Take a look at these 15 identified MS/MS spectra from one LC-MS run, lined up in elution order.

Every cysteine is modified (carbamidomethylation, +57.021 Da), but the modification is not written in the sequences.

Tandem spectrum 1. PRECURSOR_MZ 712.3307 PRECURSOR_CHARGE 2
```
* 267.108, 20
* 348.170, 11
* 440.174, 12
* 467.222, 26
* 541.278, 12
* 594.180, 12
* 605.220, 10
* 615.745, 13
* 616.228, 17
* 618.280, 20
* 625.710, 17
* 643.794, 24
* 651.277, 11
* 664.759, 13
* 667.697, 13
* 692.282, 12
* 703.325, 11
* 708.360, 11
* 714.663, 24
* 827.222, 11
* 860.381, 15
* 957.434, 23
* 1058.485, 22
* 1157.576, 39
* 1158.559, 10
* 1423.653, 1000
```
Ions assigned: 267.108: b(2), 348.170: b(3)-H2O, 467.222: b(4), 618.280: y(5), 643.794: y(11)²⁺, 703.325: p-H2O²⁺, 860.381: y(7), 957.434: y(8), 1058.485: y(9), 1423.653: p
Peptide call: HEVTPNQADEQR, probability 90%

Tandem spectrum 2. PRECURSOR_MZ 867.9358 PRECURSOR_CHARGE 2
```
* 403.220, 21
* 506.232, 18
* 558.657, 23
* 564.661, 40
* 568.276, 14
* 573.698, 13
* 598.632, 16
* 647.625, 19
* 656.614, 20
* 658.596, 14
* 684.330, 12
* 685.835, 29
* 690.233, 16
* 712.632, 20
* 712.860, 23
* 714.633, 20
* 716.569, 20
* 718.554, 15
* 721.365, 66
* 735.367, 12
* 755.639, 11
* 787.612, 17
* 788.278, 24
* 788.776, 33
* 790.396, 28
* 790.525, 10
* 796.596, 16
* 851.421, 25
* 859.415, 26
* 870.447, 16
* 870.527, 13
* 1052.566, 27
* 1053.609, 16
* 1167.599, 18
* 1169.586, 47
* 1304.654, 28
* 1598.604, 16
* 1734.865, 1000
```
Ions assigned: 568.276: b(5), 712.860: y(12)-NH3²⁺, 721.365: y(12)²⁺, 859.415: p-NH3²⁺, 1052.566: y(9), 1167.599: y(10), 1304.654: y(11), 1734.865: p
Peptide call: GVHHHDVSTITTQFR, probability 90%

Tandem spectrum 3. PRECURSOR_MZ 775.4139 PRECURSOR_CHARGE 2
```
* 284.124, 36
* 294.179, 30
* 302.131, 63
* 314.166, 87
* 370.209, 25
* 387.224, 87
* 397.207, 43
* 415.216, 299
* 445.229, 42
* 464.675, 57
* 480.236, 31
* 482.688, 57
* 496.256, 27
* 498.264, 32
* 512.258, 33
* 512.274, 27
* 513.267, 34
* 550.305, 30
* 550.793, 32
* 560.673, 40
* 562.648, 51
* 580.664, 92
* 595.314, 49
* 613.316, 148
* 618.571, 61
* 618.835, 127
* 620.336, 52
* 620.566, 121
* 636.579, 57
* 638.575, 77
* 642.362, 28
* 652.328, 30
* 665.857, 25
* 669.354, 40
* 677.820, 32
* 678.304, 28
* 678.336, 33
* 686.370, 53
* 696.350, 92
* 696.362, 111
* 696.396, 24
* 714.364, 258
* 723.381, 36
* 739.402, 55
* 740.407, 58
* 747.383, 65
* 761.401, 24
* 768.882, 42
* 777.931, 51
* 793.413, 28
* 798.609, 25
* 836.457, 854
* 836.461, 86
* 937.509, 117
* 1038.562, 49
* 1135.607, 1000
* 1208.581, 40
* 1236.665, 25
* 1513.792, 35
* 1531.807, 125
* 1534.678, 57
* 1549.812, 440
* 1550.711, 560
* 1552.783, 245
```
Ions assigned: 294.179: internal-PPV, 314.166: b(3), 370.209: y(7)²⁺, 387.224: a(4), 397.207: b(4)-H2O, 415.216: b(4), 512.274: b(5), 595.314: b(6)-H2O, 613.316: b(6), 618.835: y(12)²⁺, 642.362: y(6), 686.370: a(7), 696.362: b(7)-H2O, 714.364: b(7), 739.402: y(7), 793.413: b(8)-H2O, 836.461: y(8), 937.509: y(9), 1038.562: y(10), 1135.607: y(11), 1236.665: y(12), 1549.812: p
Peptide call: LAETPTTPPPVAAER, probability 99%

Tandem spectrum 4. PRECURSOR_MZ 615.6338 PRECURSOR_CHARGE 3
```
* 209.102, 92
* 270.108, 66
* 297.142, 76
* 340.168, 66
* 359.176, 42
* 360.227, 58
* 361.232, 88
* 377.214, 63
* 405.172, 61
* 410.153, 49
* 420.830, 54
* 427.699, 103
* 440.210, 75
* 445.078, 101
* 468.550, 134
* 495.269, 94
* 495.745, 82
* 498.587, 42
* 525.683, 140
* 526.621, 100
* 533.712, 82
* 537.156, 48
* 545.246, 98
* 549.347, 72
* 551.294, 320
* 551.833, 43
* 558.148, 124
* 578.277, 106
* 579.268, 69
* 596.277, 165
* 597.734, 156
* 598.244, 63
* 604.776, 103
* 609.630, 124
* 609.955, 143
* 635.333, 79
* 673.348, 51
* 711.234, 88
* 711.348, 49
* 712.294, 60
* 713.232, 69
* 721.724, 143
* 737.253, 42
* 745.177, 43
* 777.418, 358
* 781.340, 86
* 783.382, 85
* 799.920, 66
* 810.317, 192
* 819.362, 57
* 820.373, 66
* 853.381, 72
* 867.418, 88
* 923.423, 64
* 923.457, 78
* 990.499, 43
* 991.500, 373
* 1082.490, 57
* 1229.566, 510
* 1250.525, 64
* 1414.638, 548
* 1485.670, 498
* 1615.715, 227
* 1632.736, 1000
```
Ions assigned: 360.227: b(3), 609.630: p-H2O³⁺, 609.955: p-NH3³⁺, 781.340: y(7), 783.382: b(16)-H2O²⁺, 923.423: y(9), 1414.638: y(14), 1485.670: y(15), 1615.715: y(16)-NH3, 1632.736: y(16)
Peptide call: LVFAGEPAHAANANGYDK, probability 90%

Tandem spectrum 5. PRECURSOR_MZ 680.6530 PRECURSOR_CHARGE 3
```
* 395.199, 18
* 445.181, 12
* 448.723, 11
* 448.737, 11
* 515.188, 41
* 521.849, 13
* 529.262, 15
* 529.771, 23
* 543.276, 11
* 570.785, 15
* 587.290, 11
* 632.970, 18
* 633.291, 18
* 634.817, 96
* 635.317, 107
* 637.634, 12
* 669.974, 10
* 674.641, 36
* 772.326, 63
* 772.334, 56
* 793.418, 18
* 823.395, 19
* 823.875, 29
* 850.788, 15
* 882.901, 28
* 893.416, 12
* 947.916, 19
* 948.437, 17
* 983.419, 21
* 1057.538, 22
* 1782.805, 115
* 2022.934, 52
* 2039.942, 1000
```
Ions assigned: 395.199: b(4), 515.188: internal-HFDD, 529.262: y(8)²⁺, 634.817: y(10)²⁺, 635.317: y(10)²⁺ iso1, 674.641: p-H2O³⁺, 772.326: b(7), 793.418: y(6), 882.901: b(15)²⁺, 948.437: y(15)²⁺, 983.419: b(9), 1057.538: y(8), 1782.805: y(14), 2039.942: p
Peptide call: SGIHFDDPNYTTRPYEK, probability 90%

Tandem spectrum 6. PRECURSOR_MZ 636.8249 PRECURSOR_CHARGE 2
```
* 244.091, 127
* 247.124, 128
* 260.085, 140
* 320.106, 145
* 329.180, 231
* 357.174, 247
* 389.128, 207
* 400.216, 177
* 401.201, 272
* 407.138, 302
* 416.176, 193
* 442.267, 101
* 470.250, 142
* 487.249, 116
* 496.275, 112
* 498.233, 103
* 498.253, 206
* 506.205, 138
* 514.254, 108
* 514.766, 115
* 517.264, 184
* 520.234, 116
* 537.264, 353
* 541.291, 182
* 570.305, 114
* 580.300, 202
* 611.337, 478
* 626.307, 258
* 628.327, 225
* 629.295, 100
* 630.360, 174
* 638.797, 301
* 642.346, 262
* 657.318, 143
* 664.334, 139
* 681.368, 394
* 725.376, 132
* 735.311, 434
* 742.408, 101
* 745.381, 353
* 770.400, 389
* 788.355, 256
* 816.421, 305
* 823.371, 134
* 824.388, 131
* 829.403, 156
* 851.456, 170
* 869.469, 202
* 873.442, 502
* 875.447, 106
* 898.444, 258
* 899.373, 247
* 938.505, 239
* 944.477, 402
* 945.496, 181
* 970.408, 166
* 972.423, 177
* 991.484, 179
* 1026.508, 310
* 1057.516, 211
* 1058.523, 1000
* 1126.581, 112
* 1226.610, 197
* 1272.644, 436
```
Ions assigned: 244.091: internal-GAD, 329.180: b(4), 357.174: internal-GADI, 400.216: b(5), 517.264: y(5), 628.327: p-NH3²⁺, 630.360: y(6), 745.381: y(7), 816.421: y(8), 851.456: b(10)-H2O, 869.469: b(10), 873.442: y(9), 944.477: y(10), 1058.523: y(12), 1272.644: p
Peptide call: LTGGAGADILDGGR, probability 99%

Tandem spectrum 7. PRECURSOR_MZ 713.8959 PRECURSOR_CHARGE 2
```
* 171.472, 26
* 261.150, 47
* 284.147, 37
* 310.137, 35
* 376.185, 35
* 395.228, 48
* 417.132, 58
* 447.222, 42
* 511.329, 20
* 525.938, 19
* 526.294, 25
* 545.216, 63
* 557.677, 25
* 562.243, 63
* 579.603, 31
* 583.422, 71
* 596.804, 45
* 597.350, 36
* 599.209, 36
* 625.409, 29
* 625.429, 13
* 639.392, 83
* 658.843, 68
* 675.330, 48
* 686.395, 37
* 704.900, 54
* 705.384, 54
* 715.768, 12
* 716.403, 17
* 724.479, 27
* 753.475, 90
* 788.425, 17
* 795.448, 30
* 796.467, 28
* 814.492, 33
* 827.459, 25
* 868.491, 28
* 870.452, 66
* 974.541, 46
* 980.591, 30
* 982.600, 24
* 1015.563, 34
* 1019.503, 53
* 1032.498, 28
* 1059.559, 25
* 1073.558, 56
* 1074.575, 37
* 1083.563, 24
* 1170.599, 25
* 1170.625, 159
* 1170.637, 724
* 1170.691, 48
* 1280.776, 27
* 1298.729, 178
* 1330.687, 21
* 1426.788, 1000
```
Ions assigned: 376.185: y(3), 447.222: y(4), 526.294: b(6), 545.216: y(5)-NH3, 562.243: y(5), 639.392: b(7), 675.330: y(6), 704.900: p-H2O²⁺, 705.384: p-NH3²⁺, 788.425: y(7), 980.591: b(10), 1170.637: y(11), 1298.729: y(12), 1426.788: p
Peptide call: GAKPTALLLDADNK, probability 99%

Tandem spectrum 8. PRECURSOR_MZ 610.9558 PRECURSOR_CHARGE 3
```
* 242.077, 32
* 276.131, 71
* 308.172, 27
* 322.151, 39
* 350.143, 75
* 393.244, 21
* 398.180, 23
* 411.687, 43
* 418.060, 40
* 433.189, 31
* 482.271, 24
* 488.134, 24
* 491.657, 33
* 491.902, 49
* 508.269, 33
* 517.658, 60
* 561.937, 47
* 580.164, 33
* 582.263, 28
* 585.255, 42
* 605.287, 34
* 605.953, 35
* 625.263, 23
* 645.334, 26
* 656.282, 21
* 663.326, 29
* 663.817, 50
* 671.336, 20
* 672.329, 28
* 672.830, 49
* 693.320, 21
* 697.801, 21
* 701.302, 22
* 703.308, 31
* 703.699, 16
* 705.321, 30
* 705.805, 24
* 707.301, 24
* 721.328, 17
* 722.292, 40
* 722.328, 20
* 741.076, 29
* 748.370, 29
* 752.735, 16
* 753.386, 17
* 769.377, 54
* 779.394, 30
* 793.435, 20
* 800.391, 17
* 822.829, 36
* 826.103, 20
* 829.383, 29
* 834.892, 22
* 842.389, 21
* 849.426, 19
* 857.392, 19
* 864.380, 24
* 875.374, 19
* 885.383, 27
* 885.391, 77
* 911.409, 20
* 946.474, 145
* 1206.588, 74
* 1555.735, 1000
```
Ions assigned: 276.131: b(2), 350.143: internal-PDH, 393.244: y(3), 398.180: internal-HPY, 508.269: y(4), 561.937: y(14)³⁺, 585.255: b(10)-NH3²⁺, 605.287: p-NH3³⁺, 625.263: b(5), 645.334: y(5), 663.326: y(11)-H2O²⁺, 663.817: y(11)-NH3²⁺, 672.329: y(11)²⁺, 701.302: internal-PGFHDF, 721.328: y(12)-NH3²⁺, 722.328: b(6), 769.377: y(13)-H2O²⁺, 842.389: y(14)²⁺, 849.426: y(7), 857.392: a(7), 885.391: b(7), 946.474: y(8), 1206.588: y(10), 1555.735: y(13)
Peptide call: FQPDHPYPGFHDFVK, probability 99%

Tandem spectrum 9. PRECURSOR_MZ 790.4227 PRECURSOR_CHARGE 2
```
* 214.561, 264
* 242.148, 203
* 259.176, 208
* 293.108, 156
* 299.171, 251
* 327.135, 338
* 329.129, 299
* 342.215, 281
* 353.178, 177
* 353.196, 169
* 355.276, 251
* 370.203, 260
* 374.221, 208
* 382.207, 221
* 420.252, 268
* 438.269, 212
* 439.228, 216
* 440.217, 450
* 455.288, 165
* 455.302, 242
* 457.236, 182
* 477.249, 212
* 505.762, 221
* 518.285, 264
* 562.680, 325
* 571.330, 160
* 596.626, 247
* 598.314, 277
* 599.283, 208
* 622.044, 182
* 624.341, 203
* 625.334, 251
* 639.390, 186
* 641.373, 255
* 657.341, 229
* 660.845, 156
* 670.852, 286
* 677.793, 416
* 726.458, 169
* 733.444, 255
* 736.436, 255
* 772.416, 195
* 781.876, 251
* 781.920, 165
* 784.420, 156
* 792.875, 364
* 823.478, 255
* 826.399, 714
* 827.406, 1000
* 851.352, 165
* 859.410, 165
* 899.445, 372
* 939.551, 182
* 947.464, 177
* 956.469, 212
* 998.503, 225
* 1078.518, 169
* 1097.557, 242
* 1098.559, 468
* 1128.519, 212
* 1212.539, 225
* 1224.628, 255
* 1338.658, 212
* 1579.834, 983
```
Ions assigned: 242.148: b(2), 299.171: b(3), 353.178: b(4)-NH3, 370.203: b(4), 505.762: y(10)²⁺, 624.341: b(7)-NH3, 641.373: b(7), 660.845: y(14)-H2O²⁺, 736.436: b(8)-H2O, 781.920: p-NH3²⁺, 823.478: b(9)-H2O, 826.399: y(8), 1097.557: y(11), 1098.559: b(12)-H2O, 1579.834: p
Peptide call: LQGAISALSSTSAFAR, probability 90%

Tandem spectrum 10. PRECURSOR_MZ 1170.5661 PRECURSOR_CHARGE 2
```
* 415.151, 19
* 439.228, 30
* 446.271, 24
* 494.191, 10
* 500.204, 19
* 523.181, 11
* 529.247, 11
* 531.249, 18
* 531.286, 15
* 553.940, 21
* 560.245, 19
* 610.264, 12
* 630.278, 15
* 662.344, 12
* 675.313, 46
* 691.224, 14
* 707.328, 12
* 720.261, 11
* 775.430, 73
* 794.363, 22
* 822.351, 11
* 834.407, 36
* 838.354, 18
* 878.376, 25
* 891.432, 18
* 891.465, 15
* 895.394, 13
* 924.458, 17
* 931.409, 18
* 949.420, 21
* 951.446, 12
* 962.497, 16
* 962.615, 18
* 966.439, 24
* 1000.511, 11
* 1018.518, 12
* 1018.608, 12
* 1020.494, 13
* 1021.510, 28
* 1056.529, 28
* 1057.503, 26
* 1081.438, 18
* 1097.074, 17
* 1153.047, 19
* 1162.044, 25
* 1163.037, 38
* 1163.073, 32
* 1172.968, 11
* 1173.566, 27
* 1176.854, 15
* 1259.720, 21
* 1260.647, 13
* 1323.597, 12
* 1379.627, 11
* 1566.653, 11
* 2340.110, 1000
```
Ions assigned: 446.271: y(4), 662.344: y(6), 675.313: b(6), 775.430: y(7), 878.376: b(8)-NH3, 895.394: b(8), 949.420: b(9)-NH3, 966.439: b(9), 1000.511: y(10)-H2O, 1018.518: y(10), 1081.438: b(10), 1162.044: p-NH3²⁺, 1379.627: b(13), 2340.110: p
Peptide call: LDNANFYGADLQGADLTDASLR, probability 90%

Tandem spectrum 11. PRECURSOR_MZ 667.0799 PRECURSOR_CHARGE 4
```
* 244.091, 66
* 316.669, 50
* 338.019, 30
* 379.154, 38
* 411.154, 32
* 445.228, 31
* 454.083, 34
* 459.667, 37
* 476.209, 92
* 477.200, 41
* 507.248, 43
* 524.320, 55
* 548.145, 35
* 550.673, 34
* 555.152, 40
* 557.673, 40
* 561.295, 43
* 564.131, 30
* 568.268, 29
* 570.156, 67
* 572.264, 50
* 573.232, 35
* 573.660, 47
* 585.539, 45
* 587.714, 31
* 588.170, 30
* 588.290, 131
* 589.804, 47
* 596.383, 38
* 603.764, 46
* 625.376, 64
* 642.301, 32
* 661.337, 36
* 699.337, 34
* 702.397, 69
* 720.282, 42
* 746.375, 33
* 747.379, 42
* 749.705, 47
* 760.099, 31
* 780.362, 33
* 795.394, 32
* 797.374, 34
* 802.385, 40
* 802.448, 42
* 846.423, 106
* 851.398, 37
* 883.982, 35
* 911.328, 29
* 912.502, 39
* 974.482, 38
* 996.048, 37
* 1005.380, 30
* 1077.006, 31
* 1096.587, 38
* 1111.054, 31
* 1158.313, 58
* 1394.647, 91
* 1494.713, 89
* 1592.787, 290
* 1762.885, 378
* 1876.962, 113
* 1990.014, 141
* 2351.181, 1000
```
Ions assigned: 244.091: b(3), 476.209: internal-PTYN, 524.320: y(4), 588.290: y(16)³⁺, 625.376: y(5), 846.423: y(15)²⁺, 912.502: y(8), 1394.647: y(12), 1592.787: y(14), 1762.885: y(16), 1990.014: y(18), 2351.181: y(21)
Peptide call: ADGAPTYNLAVVVDDHDMGVTHVIR, probability 90%

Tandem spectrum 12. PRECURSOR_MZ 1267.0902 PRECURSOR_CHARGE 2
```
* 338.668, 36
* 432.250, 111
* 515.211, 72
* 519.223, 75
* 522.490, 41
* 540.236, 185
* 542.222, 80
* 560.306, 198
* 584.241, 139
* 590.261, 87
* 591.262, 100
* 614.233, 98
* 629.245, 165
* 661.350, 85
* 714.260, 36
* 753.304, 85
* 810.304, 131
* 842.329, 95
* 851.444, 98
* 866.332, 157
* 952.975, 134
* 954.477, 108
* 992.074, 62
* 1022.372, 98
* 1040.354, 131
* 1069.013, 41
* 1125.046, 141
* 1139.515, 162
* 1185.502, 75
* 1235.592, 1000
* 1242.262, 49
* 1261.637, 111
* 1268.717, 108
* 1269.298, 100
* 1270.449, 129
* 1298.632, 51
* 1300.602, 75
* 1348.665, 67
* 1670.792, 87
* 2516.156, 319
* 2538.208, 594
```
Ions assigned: 432.250: y(4), 515.211: b(6), 560.306: y(5), 629.245: b(7), 661.350: y(6), 952.975: y(18)²⁺, 1185.502: b(13), 1235.592: y(11), 1348.665: y(12), 1670.792: b(17)
Peptide call: GDIDGGNPTGPGFIPFQSDTQDGIK, probability 90%

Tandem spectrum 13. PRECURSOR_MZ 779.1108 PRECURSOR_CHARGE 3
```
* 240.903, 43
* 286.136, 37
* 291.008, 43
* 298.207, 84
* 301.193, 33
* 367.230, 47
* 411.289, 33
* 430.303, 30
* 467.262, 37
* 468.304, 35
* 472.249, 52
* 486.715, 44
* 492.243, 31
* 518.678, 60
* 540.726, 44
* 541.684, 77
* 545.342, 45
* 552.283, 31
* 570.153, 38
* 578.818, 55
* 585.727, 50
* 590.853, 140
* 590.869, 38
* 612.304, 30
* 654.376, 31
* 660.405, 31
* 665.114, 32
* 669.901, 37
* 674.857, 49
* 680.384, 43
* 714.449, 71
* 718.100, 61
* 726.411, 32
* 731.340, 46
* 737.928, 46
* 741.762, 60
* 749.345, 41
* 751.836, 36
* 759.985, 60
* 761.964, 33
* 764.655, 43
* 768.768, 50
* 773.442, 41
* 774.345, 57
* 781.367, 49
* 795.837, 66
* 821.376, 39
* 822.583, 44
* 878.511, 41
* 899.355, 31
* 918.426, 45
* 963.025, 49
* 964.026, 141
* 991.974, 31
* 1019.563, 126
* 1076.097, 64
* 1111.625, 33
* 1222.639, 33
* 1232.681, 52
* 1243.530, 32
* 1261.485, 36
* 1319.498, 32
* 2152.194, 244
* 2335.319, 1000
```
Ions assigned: 298.207: b(3), 411.289: b(4), 430.303: y(4), 590.853: y(12)²⁺, 654.376: b(7), 714.449: y(7), 773.442: p-NH3³⁺, 963.025: y(20)²⁺, 1019.563: y(21)²⁺, 1076.097: y(22)²⁺, 1111.625: y(23)²⁺, 2335.319: p
Peptide call: LALIGDAAHGVHPIAGQGLNLGLK, probability 90%

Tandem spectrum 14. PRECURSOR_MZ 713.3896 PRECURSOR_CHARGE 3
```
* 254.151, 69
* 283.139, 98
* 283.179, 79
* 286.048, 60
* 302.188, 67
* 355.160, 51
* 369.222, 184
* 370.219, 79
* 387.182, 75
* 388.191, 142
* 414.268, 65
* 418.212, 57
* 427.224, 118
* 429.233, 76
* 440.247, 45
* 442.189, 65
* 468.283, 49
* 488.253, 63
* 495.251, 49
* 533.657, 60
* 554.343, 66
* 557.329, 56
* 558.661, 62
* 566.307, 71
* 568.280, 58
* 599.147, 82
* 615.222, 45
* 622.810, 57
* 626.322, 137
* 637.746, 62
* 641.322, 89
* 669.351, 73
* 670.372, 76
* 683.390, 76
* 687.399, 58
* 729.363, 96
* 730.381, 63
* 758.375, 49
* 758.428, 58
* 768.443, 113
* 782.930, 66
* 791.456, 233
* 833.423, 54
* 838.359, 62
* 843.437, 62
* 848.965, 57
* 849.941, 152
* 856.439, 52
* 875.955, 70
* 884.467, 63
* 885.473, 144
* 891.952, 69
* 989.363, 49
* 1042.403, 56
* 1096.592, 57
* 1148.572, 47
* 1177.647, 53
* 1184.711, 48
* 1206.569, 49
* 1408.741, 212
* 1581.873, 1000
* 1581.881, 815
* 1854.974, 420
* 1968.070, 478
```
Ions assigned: 283.179: internal-GKP, 355.160: internal-ADPA, 369.222: y(3), 554.343: y(5), 768.443: y(7), 782.930: y(15)-NH3²⁺, 791.456: y(15)²⁺, 848.965: y(16)²⁺, 875.955: y(17)-NH3²⁺, 884.467: y(17)²⁺, 885.473: b(18)²⁺, 1581.873: y(15), 1854.974: y(18), 1968.070: y(19)
Peptide call: AVLSADPALLNSFAVDGKPPR, probability 90%

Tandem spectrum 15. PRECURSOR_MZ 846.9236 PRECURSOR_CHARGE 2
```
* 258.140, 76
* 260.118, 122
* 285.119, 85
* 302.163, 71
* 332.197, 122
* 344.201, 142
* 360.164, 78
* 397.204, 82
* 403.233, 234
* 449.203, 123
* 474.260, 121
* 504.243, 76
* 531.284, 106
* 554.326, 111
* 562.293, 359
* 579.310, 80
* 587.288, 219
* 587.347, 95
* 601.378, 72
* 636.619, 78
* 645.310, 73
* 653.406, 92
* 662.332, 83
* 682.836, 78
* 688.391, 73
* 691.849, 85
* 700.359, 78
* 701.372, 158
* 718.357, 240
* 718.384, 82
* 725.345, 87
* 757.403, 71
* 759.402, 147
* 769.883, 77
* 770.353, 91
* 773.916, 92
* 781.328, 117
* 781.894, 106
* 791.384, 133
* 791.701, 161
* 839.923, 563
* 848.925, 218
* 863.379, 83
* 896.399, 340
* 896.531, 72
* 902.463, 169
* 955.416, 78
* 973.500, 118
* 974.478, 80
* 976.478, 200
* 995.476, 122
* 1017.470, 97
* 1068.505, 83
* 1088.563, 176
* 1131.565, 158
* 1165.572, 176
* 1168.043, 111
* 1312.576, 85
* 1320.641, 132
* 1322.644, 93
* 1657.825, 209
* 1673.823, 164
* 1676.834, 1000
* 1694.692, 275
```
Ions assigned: 403.233: y(3), 474.260: b(5), 587.288: b(6)-H2O, 587.347: y(5), 718.384: b(7), 759.402: y(7), 1088.563: y(10), 1320.641: y(12)
Peptide call: SATLTMLTDGDAIDLR, probability 90%

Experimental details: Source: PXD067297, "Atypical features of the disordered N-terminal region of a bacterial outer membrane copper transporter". Sample species: Caulobacter vibrioides NA1000. Sample conditions: strain: NA1000; medium: PYE. Digestion was done with trypsin. Tandem mass spectra were obtained on timsTOF Pro.